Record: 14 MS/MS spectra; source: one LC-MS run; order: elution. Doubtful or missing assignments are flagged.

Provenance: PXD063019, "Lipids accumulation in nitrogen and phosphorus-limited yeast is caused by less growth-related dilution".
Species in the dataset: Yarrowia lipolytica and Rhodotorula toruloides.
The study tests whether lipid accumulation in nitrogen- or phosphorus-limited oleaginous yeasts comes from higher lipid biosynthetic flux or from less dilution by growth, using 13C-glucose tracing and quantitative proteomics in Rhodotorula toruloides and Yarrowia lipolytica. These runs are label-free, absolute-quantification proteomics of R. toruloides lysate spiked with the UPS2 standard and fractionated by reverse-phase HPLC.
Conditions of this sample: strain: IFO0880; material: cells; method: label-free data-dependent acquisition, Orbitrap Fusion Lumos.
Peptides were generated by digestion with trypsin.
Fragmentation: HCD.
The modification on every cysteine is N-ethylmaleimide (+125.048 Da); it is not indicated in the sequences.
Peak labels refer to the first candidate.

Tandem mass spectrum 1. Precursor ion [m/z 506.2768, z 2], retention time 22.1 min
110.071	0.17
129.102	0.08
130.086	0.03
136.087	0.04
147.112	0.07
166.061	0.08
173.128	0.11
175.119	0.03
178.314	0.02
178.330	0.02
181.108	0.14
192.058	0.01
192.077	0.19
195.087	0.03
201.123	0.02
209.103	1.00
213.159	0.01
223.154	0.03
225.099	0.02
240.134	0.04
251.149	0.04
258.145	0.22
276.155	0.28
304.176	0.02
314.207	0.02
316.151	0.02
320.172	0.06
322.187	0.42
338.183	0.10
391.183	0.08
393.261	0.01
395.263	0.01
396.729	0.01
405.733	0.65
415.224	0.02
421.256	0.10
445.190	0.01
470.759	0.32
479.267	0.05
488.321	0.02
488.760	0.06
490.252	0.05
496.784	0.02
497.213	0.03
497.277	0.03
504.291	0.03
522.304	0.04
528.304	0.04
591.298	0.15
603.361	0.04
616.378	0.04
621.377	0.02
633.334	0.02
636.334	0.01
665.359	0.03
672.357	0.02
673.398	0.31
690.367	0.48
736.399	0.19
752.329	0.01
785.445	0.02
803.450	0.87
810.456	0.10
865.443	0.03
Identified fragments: 147.11 y1, 276.16 y2, 391.18 y3, 490.25 y4, 591.30 y5, 690.37 y6, 803.45 y7, 470.76 y8^2, 209.10 b2, 322.19 b3, 421.26 b4, 522.30 b5, 621.38 b6, 736.40 b7, 865.44 b8, 129.10 y1-H2O, 130.09 y1-NH3, 258.15 y2-H2O, 672.36 y6-H2O, 785.45 y7-H2O, 304.18 b3-H2O, 504.29 b5-H2O, 603.36 b6-H2O, 181.11 a2, 393.26 a4, 497.28 parent-H2O^2, 173.13 internal VT-CO, 201.12 internal VT, 213.16 internal IV, 223.15 internal HI-CO, 251.15 internal HI, 314.21 internal IVT, 316.15 internal TVD, 445.19 internal TVDE, 110.07 imm(H)
First choice: AHIVTVDEK - 99%

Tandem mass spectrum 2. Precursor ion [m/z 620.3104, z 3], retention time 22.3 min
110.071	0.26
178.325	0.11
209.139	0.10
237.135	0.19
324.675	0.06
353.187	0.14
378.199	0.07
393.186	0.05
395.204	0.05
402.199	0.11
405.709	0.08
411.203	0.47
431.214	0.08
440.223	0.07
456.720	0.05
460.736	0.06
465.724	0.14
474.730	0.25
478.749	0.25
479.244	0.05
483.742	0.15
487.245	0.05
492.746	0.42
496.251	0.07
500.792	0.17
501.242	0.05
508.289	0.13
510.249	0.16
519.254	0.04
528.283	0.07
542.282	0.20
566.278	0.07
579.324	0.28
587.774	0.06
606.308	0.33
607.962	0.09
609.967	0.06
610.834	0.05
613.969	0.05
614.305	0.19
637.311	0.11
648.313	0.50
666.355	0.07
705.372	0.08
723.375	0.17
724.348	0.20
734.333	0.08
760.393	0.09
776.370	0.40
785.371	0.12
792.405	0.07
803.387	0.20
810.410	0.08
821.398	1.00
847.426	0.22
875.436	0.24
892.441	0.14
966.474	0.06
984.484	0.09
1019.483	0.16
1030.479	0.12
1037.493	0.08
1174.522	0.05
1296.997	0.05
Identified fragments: 648.31 y6, 776.37 y7, 875.44 y8, 760.39 b7, 847.43 b8, 984.48 b9, 492.75 b9^2, 542.28 b10^2, 606.31 b11^2, 966.47 b9-H2O, 483.74 b9-H2O^2, 110.07 imm(H)
First choice: RSSLTSQSHVQPMSSAR - 90%

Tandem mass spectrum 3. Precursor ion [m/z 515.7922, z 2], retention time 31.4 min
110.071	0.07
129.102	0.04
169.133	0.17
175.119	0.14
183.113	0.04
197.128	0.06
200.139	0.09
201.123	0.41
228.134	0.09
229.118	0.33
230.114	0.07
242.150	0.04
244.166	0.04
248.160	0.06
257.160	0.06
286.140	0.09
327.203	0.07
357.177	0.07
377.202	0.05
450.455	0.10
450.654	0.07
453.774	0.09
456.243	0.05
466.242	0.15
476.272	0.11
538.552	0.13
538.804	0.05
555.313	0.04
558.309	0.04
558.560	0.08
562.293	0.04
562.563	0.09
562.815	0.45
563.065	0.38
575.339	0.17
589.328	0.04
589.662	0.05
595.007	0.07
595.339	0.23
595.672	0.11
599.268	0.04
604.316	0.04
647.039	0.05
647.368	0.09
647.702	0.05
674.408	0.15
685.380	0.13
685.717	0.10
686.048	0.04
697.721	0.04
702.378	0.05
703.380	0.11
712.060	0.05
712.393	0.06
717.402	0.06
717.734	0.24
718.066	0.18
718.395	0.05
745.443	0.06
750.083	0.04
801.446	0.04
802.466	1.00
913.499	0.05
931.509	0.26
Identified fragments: 248.16 y2, 377.20 y3, 476.27 y4, 575.34 y5, 674.41 y6, 745.44 y7, 802.47 y8, 931.51 y9, 229.12 b2, 286.14 b3, 357.18 b4, 456.24 b5, 555.31 b6, 129.10 y1-H2O, 558.31 y5-NH3, 913.50 y9-H2O, 201.12 a2, 228.13 internal GAV, 327.20 internal GAVV
First choice: VEGAVVVETK - 99%

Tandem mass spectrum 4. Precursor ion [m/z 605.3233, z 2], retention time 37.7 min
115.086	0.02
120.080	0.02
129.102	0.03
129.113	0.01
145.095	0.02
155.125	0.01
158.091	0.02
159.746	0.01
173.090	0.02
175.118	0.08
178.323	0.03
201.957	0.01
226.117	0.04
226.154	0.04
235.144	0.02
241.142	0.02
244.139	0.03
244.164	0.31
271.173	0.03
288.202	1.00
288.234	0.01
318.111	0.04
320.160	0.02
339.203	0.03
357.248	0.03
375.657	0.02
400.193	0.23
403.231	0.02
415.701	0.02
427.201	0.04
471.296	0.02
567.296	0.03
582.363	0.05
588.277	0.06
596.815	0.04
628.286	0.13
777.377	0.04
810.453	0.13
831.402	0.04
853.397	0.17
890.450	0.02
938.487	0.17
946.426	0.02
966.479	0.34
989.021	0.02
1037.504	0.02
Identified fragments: 244.16 y2, 357.25 y3, 582.36 y5, 810.45 y7, 400.19 b3, 628.29 b5, 853.40 b7, 427.20 b7^2, 966.48 b8, 129.10 y1-H2O, 226.15 y2-H2O, 129.11 a1, 938.49 a8, 596.82 parent-NH3^2, 226.12 internal PQ, 339.20 internal PQL, 567.30 internal PMPQL
First choice: RQDPMPQLPK - 90%

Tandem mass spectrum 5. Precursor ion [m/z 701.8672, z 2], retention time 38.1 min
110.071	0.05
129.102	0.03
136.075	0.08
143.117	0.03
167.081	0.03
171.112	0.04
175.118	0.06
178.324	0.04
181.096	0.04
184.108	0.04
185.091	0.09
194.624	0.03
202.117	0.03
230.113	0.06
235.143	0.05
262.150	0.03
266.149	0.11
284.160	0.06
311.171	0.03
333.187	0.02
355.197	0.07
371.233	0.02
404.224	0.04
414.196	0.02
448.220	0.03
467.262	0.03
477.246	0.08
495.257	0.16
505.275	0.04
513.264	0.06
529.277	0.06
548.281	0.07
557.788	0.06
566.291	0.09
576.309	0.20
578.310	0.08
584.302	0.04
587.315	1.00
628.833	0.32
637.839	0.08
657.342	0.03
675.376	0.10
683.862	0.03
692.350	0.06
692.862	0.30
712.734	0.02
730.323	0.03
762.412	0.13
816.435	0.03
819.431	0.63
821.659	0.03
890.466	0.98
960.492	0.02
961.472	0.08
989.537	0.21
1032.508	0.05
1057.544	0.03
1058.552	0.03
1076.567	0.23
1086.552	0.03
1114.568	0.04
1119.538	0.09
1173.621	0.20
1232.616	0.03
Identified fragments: 175.12 y1, 262.15 y2, 333.19 y3, 404.22 y4, 505.28 y5, 576.31 y6, 675.38 y7, 762.41 y8, 819.43 y9, 890.47 y10, 989.54 y11, 1076.57 y12, 1173.62 y13, 587.32 y13^2, 637.84 y14^2, 230.11 b3, 414.20 b5, 513.26 b6, 584.30 b7, 1058.55 y12-H2O, 578.31 y13-H2O^2, 628.83 y14-H2O^2, 657.34 y15-H2O^2, 495.26 b6-H2O, 566.29 b7-H2O, 202.12 a3, 692.86 parent-H2O^2, 143.12 internal VA-CO, 167.08 internal PS-H2O, 171.11 internal VA, 185.09 internal PS, 266.15 internal PSV-H2O, 284.16 internal PSV, 355.20 internal PSVA
First choice: AGTPSVAGSVATAASR - 99%

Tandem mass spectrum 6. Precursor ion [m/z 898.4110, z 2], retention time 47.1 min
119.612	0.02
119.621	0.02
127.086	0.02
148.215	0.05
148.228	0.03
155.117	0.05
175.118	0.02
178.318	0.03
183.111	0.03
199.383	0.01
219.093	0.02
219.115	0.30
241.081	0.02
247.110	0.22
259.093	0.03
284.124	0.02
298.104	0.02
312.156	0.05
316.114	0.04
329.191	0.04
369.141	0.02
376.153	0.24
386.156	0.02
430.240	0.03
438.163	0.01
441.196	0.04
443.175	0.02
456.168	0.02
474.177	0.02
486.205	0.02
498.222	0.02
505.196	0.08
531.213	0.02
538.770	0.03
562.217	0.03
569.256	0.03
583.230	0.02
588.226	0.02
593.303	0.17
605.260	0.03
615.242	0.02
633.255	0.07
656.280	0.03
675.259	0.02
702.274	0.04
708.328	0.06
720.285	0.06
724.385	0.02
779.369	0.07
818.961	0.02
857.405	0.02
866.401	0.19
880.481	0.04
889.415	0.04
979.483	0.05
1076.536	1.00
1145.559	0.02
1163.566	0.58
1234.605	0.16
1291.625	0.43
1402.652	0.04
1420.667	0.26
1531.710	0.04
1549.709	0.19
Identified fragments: 175.12 y1, 329.19 y3, 430.24 y4, 593.30 y5, 708.33 y6, 779.37 y7, 866.40 y8, 979.48 y9, 1076.54 y10, 538.77 y10^2, 1163.57 y11, 1234.61 y12, 1291.63 y13, 1420.67 y14, 1549.71 y15, 247.11 b2, 376.15 b3, 505.20 b4, 562.22 b5, 633.26 b6, 720.29 b7, 1145.56 y11-H2O, 1402.65 y14-H2O, 1531.71 y15-H2O, 183.11 b2-CH4SO, 312.16 b3-CH4SO, 441.20 b4-CH4SO, 498.22 b5-CH4SO, 569.26 b6-CH4SO, 615.24 b6-H2O, 702.27 b7-H2O, 219.12 a2, 605.26 a6, 241.08 internal EE-H2O, 259.09 internal EE, 298.10 internal EEG-H2O, 316.11 internal EEG
First choice: M(+15.99)VEEGASPLSADYTGPR - 99%

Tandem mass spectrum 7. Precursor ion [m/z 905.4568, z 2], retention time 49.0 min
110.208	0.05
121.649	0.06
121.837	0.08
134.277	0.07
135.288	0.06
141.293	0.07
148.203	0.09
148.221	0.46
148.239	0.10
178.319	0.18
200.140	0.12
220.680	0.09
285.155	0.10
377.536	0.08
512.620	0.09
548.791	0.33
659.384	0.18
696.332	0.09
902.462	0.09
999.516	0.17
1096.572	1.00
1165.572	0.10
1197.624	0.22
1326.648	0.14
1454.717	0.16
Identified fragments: 659.38 y7, 902.46 y9, 999.52 y10, 1096.57 y11, 548.79 y11^2, 1197.62 y12, 1326.65 y13, 1454.72 y15, 285.16 b3, 696.33 b8-H2O, 200.14 a2
First choice: NIGAGAETPPQDGSGLGLR - 90%

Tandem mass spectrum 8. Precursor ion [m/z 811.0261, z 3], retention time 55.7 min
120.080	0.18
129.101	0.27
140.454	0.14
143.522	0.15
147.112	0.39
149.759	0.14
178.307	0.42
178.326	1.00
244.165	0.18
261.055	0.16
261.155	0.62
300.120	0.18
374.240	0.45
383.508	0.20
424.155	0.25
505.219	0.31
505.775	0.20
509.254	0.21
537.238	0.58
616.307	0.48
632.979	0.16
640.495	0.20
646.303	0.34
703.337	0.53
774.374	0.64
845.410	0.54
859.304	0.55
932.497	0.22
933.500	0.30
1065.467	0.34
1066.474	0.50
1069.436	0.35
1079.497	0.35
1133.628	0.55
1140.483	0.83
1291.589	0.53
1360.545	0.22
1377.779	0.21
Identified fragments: 616.31 y6, 703.34 y7, 774.37 y8, 845.41 y9, 1079.50 y11, 1291.59 y13, 646.30 y13^2, 859.30 b8, 1069.44 b10, 1140.48 b11, 300.12 internal PDS, 120.08 imm(F)
First choice: AMGEHDAM(+15.99)PLAPDSFAASPGESAR - 60%; or AM(+15.99)GEHDAMPLAPDSFAASPGESAR - 30%

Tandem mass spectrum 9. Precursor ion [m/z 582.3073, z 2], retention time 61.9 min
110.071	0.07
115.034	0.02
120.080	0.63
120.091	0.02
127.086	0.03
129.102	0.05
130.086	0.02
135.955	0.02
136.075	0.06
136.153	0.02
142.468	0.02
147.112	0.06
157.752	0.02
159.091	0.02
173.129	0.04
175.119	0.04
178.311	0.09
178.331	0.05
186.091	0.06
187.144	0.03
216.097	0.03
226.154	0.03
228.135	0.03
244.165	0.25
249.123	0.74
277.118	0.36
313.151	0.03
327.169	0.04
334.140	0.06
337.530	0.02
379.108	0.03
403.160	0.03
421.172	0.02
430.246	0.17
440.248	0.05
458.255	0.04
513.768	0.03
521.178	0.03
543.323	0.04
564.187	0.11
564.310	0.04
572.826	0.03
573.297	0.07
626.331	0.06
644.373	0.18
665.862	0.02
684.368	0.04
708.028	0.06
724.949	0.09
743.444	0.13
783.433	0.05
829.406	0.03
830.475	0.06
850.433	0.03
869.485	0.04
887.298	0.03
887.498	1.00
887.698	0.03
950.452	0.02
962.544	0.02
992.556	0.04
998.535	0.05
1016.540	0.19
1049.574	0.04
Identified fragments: 147.11 y1, 244.17 y2, 430.25 y3, 543.32 y4, 644.37 y5, 743.44 y6, 830.48 y7, 887.50 y8, 1016.54 y9, 277.12 b2, 334.14 b3, 421.17 b4, 129.10 y1-H2O, 130.09 y1-NH3, 226.15 y2-H2O, 869.49 y8-H2O, 998.54 y9-H2O, 403.16 b4-H2O, 249.12 a2, 573.30 parent-H2O^2, 120.08 imm(F), 159.09 imm(W)
First choice: FEGSVTIWPK - 99%

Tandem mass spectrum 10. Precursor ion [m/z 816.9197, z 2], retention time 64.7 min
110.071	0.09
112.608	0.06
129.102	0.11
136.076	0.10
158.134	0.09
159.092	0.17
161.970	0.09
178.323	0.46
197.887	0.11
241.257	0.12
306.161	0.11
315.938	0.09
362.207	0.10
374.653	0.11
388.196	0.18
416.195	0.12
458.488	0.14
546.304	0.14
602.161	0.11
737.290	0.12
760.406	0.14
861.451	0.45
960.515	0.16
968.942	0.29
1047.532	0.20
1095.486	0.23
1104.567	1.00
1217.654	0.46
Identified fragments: 546.30 y5, 760.41 y7, 861.45 y8, 960.52 y9, 1047.53 y10, 1104.57 y11, 1217.65 y12, 416.20 b4, 159.09 imm(W)
First choice: ATGWIGSVTDVTAQAR - 90%

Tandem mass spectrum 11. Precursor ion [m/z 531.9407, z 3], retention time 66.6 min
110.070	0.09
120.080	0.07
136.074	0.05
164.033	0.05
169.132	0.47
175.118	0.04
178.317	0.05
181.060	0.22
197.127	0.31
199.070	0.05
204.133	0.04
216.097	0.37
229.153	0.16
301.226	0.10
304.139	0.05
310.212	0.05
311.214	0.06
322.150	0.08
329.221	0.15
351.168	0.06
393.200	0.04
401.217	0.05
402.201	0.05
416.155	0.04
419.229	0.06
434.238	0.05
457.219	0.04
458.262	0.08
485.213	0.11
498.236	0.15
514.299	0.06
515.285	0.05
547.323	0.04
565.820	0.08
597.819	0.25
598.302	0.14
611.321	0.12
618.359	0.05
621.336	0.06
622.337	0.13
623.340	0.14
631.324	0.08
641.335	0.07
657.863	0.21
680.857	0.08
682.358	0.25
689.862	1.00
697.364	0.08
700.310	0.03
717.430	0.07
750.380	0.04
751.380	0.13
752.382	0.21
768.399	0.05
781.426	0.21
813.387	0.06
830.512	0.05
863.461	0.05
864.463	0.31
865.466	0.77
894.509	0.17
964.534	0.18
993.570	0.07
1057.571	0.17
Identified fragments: 204.13 y2, 351.17 y3, 498.24 y4, 611.32 y5, 682.36 y6, 781.43 y7, 894.51 y8, 1057.57 y9, 597.82 y10^2, 641.34 y11^2, 689.86 y12^2, 216.10 b2, 813.39 b7, 434.24 y4-CH4SO, 547.32 y5-CH4SO, 618.36 y6-CH4SO, 717.43 y7-CH4SO, 830.51 y8-CH4SO, 993.57 y9-CH4SO, 565.82 y10-CH4SO^2, 657.86 y12-CH4SO^2, 680.86 y12-H2O^2, 199.07 b2-NH3, 304.14 internal PSH-H2O, 322.15 internal PSH, 485.21 internal PSHY, 697.36 internal PSHYIV, 110.07 imm(H), 120.08 imm(F), 136.07 imm(Y)
First choice: SQPSHYIVALFM(+15.99)GK - 99%

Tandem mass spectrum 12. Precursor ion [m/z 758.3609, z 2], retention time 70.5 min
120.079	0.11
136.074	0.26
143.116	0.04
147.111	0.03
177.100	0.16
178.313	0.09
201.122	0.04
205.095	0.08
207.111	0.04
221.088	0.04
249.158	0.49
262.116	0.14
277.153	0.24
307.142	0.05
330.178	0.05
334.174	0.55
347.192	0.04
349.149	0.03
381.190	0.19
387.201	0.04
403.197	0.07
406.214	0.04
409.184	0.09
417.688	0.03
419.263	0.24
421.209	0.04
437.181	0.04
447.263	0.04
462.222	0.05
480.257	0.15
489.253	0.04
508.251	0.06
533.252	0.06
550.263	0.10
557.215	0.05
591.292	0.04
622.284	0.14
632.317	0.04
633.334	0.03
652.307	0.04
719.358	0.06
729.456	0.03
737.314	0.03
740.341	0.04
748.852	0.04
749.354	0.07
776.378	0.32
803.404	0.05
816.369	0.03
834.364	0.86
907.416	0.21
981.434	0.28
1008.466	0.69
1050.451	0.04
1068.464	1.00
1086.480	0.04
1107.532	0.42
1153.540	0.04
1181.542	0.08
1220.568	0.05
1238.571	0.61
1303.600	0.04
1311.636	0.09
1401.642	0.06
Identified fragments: 147.11 y1, 347.19 y3, 462.22 y4, 533.25 y5, 632.32 y6, 719.36 y7, 776.38 y8, 907.42 y9, 1008.47 y10, 1107.53 y11, 1311.64 y13, 205.10 b2, 262.12 b3, 409.18 b4, 508.25 b5, 740.34 b7, 591.29 b6-H2O, 177.10 a2, 381.19 a4, 480.26 a5, 749.35 parent-H2O^2, 120.08 imm(F)
First choice: GFGFVTMGSVADAEK - 99%

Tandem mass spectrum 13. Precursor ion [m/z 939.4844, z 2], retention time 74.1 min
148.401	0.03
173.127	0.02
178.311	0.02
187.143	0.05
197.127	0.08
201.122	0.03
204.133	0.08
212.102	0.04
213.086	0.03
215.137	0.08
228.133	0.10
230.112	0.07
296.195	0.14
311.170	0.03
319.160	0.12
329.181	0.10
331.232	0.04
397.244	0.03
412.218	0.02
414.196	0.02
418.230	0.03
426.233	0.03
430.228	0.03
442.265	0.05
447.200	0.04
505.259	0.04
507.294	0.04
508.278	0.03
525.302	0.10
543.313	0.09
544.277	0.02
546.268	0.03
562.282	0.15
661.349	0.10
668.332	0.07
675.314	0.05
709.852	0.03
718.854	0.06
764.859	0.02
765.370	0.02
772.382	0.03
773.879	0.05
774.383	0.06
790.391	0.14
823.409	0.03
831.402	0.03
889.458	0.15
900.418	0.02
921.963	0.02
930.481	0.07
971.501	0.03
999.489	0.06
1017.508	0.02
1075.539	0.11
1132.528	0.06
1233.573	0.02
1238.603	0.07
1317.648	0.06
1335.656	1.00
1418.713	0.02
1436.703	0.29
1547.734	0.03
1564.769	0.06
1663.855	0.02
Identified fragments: 204.13 y2, 319.16 y3, 418.23 y4, 505.26 y5, 562.28 y6, 661.35 y7, 790.39 y8, 889.46 y9, 1075.54 y10, 1238.60 y11, 1335.66 y12, 668.33 y12^2, 1436.70 y13, 718.85 y13^2, 1564.77 y14, 215.14 b2, 442.27 b4, 543.31 b5, 544.28 y6-H2O, 772.38 y8-H2O, 1317.65 y12-H2O, 709.85 y13-H2O^2, 1547.73 y14-NH3, 773.88 y14-H2O^2, 823.41 y15-H2O^2, 197.13 b2-H2O, 296.20 b3-H2O, 525.30 b5-H2O, 971.50 b8-H2O, 187.14 a2, 930.48 parent-H2O^2, 173.13 internal TV-CO, 201.12 internal TV, 212.10 internal QT-H2O, 228.13 internal VQ, 230.11 internal QT, 311.17 internal TVQ-H2O, 329.18 internal TVQ, 426.23 internal VQTP, 430.23 internal TVQT, 447.20 internal PYW, 546.27 internal PYWV, 675.31 internal PYWVE, 774.38 internal PYWVEV
First choice: LTVQTPYWVEVGSVDGK - 99%

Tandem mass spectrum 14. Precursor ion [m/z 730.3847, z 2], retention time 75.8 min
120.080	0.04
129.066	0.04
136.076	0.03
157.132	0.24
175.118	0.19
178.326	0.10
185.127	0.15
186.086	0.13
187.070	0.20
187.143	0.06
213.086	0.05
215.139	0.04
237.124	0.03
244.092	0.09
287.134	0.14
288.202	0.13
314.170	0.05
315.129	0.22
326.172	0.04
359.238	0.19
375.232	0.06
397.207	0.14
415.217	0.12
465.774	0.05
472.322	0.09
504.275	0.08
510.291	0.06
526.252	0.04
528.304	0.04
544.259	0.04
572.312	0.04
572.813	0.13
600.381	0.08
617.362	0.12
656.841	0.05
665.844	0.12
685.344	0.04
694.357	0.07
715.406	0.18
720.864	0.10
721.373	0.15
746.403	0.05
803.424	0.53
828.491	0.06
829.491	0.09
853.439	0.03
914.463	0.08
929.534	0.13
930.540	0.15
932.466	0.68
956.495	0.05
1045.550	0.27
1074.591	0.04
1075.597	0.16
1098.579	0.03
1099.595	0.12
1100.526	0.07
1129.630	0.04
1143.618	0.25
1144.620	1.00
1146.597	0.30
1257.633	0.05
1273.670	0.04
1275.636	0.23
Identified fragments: 175.12 y1, 288.20 y2, 375.23 y3, 504.28 y4, 617.36 y5, 746.40 y6, 803.42 y7, 932.47 y8, 1045.55 y9, 1146.60 y10, 1275.64 y11, 185.13 b2, 314.17 b3, 415.22 b4, 528.30 b5, 956.50 b9, 914.46 y8-H2O, 1257.63 y11-H2O, 397.21 b4-H2O, 510.29 b5-H2O, 157.13 a2, 721.37 parent-H2O^2, 187.07 internal EG, 187.14 internal TL-CO, 215.14 internal TL
First choice: AIETLEGELESLR - 99%